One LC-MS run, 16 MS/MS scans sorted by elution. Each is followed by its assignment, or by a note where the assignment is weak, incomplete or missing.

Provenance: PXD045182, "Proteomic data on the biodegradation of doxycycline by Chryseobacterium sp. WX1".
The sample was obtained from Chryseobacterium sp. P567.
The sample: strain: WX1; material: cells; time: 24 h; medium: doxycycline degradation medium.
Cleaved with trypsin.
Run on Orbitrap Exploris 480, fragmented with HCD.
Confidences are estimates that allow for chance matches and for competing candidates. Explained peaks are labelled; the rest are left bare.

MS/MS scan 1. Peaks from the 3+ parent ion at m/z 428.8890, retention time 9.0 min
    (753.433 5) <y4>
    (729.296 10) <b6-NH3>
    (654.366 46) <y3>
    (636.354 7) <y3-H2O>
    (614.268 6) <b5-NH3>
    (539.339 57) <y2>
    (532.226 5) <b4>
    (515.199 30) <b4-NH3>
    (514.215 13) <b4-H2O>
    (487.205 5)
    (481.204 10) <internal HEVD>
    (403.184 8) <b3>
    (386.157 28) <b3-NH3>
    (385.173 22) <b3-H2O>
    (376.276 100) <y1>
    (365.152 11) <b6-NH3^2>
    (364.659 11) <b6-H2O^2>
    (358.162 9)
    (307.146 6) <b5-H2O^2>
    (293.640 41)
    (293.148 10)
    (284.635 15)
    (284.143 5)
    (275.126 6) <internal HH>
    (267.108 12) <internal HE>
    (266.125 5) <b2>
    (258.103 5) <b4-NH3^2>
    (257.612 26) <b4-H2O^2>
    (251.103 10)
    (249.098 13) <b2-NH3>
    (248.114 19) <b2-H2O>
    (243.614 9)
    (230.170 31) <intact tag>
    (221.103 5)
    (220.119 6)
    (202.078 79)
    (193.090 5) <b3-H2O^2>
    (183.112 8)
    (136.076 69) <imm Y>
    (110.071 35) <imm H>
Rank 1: QHHEVDYK(tmt) - 99%

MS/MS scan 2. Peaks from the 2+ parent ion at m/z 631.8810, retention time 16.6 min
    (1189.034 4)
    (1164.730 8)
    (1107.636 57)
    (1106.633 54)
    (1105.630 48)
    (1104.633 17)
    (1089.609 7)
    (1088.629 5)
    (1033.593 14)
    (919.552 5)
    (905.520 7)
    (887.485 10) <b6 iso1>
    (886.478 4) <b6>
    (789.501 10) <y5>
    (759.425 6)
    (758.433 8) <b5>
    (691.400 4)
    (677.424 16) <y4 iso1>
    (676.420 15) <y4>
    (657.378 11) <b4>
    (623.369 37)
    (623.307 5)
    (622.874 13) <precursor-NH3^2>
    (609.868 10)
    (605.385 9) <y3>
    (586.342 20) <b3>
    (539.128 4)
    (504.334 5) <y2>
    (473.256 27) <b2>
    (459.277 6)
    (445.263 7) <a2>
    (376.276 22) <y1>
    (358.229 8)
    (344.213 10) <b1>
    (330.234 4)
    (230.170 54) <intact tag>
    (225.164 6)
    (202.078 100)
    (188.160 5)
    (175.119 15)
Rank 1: (tmt)-NEIATQK(tmt) selected as M+1 - 99%

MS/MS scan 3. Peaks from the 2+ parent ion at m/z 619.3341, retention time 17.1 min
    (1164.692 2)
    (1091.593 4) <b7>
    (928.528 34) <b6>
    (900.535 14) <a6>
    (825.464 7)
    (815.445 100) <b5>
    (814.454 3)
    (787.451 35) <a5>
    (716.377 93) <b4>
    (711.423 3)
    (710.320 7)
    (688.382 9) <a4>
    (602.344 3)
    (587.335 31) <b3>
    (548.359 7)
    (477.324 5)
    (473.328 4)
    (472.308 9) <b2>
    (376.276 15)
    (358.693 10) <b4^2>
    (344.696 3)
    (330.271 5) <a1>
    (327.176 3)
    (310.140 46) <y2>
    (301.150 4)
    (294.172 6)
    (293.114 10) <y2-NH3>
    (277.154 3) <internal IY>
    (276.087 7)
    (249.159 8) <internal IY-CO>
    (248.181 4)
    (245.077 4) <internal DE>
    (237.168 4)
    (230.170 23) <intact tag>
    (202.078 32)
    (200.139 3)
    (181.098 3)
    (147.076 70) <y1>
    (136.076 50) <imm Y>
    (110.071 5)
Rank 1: K(tmt)NDEVIYQ - 85%

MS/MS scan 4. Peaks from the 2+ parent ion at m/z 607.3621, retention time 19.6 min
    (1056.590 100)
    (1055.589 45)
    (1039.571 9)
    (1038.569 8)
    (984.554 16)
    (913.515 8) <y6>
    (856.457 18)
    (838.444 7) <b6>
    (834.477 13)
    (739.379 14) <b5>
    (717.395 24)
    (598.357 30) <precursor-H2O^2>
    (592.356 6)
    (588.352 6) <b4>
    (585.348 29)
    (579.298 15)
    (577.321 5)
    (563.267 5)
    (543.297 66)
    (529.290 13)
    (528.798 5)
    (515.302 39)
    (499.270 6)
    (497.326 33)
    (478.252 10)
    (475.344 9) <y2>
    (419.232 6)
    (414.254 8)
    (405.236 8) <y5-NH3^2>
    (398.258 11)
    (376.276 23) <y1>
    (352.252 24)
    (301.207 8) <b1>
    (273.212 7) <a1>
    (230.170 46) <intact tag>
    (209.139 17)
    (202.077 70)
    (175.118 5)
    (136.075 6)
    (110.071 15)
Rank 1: (tmt)-ASTVEVK(tmt) with a sodium ion in place of a proton (+21.982 Da) (unlocalised) - 55%

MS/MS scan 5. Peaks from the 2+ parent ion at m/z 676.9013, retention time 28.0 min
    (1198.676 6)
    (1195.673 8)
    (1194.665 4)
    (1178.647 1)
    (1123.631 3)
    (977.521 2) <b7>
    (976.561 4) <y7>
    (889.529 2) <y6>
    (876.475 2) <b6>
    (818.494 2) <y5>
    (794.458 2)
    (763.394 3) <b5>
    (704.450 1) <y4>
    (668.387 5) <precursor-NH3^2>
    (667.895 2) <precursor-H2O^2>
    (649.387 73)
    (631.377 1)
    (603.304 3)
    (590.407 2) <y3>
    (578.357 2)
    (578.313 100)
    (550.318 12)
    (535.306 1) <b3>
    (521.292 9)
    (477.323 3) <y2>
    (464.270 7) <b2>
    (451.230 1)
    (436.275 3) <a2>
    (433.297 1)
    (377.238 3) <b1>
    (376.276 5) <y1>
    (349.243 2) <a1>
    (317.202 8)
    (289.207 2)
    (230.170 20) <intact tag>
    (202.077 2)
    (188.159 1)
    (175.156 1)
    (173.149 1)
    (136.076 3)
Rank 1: (tmt)-FSANNLTK(tmt) - 99%

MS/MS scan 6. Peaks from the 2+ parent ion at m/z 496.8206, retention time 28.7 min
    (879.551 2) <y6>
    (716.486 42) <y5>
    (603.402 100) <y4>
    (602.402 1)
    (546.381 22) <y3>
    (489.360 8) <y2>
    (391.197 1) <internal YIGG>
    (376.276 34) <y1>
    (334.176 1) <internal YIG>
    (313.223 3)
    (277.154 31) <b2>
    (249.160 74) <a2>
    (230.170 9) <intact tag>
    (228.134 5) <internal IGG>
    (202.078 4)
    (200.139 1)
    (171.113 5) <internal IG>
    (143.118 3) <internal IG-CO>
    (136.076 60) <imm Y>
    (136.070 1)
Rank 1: LYIGGIK(tmt) - 99%

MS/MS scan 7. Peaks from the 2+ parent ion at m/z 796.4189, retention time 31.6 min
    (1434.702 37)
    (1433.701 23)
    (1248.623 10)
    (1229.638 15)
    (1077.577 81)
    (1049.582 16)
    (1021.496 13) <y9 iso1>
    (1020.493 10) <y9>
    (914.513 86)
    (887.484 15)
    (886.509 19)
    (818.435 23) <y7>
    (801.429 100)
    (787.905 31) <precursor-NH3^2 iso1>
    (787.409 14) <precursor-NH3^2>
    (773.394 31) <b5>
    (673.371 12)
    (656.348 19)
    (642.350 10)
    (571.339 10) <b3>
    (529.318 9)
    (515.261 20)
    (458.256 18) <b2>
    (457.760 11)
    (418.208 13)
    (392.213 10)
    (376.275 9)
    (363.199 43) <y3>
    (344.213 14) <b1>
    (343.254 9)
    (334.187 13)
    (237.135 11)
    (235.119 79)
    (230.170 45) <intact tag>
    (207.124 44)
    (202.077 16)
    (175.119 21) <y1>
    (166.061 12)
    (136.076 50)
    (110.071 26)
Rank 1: (tmt)-NNISDLINDSTR selected as M+1 - 99%

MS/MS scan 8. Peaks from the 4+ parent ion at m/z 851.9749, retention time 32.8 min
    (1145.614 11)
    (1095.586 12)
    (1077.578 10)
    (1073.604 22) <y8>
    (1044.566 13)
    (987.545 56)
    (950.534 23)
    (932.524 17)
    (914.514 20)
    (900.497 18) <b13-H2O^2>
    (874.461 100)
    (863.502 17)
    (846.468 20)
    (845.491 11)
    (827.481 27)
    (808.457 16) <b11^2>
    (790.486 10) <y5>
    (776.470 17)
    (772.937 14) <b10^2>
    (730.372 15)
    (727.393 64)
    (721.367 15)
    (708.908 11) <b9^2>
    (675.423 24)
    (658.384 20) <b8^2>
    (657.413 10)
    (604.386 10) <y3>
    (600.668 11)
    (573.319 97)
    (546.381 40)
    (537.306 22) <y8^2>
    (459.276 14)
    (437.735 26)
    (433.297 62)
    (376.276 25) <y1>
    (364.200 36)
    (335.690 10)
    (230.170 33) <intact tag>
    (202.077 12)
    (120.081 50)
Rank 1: (tmt)-K(tmt)VSDADLQTQATTIVTSNPN(deam)ASVEVK(tmt) - 85%

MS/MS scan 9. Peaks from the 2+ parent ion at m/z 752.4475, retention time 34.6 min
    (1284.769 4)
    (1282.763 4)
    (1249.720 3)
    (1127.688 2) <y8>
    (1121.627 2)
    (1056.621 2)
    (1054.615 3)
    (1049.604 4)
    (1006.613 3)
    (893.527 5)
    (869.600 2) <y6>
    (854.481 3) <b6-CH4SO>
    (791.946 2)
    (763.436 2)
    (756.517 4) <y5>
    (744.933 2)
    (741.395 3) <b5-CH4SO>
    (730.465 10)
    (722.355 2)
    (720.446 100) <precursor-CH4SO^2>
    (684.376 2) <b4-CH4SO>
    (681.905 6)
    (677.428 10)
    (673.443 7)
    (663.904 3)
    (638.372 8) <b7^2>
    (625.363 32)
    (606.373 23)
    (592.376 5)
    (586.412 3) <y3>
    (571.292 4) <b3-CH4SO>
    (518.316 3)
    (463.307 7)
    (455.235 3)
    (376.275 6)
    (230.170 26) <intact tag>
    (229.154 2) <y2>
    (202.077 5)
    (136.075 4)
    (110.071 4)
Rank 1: (tmt)-M(ox)EELGLK(tmt)PL - 75%

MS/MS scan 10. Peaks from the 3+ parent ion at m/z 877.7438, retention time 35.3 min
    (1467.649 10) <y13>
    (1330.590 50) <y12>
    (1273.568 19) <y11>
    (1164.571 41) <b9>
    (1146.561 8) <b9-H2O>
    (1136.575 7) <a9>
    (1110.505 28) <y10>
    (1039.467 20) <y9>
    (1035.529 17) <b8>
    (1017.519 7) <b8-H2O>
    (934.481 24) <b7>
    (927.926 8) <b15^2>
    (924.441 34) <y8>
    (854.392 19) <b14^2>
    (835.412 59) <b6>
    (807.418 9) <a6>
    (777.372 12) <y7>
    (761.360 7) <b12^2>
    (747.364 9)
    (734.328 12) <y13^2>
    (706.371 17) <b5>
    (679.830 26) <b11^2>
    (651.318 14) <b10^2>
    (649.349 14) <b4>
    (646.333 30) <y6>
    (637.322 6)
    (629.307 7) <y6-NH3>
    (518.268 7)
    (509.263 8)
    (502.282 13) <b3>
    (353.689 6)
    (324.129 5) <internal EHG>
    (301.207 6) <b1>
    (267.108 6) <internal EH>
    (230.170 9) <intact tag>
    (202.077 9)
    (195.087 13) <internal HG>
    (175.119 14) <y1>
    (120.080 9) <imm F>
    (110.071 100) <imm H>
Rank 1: (tmt)-ASNFGEVTEHGYADFMPTMAAR - 99%

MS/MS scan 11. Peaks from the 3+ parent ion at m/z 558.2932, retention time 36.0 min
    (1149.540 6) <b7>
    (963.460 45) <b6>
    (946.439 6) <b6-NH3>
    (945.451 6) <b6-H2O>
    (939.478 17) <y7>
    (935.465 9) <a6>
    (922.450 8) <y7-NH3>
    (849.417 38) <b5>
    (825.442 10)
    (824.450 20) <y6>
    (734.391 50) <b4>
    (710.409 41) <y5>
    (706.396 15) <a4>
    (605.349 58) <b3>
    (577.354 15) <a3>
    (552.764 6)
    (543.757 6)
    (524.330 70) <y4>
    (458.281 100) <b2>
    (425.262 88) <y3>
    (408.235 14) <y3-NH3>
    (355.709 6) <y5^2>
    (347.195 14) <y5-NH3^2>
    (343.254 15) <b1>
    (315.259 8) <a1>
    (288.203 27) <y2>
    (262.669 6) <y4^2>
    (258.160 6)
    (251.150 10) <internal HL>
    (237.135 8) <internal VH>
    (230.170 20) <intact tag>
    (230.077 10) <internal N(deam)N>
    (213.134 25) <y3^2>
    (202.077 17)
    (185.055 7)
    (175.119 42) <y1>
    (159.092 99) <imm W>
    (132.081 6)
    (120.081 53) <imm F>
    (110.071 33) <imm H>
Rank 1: (tmt)-IDFEN(deam)NWVHLR - 80%; or (tmt)-IDFENN(deam)WVHLR - 15%

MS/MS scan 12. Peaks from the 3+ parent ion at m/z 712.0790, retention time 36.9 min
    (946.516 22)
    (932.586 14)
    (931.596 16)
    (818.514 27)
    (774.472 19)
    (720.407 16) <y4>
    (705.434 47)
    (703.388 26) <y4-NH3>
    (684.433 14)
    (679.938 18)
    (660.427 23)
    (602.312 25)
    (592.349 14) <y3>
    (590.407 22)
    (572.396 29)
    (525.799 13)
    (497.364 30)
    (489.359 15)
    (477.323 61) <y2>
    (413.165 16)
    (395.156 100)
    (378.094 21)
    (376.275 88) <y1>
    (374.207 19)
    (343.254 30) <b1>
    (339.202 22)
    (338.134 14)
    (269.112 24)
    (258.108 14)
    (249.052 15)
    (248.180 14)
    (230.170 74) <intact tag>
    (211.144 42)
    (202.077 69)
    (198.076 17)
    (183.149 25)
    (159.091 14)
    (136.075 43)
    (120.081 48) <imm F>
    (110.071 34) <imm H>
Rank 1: (tmt)-LHASVFTTLTLQDTK(tmt) selected as M+1 - 60%

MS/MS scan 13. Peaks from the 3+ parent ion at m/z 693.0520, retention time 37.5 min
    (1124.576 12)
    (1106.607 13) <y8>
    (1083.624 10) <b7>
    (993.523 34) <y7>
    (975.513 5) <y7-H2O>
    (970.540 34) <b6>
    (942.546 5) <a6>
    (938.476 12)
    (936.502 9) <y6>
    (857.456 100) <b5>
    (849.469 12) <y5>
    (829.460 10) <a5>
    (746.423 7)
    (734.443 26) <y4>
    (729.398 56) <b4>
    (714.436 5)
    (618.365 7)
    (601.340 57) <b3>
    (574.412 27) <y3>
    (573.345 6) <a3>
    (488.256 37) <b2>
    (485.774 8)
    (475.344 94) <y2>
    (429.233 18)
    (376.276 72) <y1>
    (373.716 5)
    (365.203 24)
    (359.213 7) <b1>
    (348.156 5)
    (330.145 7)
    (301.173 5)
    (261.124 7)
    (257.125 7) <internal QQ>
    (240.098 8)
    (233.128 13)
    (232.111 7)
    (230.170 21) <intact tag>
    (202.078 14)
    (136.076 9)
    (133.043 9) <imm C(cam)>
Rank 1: (tmt)-EEIQQILGSDC(cam)VVK(tmt) selected as M+1 - 99%

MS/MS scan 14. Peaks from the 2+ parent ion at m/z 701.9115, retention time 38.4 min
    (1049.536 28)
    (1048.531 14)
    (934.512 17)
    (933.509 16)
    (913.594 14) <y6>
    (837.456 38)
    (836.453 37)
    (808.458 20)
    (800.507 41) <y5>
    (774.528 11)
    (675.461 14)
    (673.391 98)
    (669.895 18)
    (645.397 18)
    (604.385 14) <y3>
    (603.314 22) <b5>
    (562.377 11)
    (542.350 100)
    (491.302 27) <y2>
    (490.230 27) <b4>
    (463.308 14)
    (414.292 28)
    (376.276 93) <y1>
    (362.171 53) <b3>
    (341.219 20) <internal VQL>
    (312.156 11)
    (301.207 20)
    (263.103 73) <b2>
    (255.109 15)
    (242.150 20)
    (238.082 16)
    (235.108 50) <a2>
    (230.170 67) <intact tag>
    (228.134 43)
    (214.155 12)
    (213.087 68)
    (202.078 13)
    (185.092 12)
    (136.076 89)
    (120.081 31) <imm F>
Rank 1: DFVQLVPLDK(tmt) - 99%

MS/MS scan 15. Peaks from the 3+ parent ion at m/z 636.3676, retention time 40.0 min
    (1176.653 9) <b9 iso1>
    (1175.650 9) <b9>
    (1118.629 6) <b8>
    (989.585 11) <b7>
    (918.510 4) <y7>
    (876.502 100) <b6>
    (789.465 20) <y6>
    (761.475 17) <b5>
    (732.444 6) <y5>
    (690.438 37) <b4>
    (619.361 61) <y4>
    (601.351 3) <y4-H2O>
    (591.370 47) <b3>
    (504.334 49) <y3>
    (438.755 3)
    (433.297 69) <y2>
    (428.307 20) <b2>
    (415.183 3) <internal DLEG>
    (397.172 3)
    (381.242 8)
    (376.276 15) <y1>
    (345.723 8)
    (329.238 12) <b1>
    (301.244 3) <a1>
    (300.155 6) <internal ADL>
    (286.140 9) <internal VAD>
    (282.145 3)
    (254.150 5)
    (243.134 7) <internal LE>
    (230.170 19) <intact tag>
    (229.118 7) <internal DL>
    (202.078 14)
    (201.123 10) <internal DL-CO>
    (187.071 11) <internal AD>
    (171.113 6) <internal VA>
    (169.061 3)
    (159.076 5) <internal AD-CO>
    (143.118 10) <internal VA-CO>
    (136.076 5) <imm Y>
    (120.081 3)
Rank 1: (tmt)-VVYVADLEGLN(deam)AGK(tmt) - 99%

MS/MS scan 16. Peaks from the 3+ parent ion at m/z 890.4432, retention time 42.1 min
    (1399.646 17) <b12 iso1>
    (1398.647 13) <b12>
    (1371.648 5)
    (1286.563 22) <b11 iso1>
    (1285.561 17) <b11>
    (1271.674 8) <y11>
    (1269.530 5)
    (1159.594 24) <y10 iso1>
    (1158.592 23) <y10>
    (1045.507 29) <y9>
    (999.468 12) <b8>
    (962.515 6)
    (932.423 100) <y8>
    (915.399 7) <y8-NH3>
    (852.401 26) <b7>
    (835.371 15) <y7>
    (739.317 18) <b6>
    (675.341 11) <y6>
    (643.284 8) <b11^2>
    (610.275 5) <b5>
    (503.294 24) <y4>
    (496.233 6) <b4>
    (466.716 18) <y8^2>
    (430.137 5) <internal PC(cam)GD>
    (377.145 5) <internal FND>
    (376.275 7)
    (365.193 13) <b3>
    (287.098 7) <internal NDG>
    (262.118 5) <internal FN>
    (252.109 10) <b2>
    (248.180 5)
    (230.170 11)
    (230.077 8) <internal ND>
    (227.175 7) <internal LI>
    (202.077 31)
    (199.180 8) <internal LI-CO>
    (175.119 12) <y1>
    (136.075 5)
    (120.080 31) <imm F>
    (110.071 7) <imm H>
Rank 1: NHLMNELFNDGLIILPC(cam)GDQSLR - 99%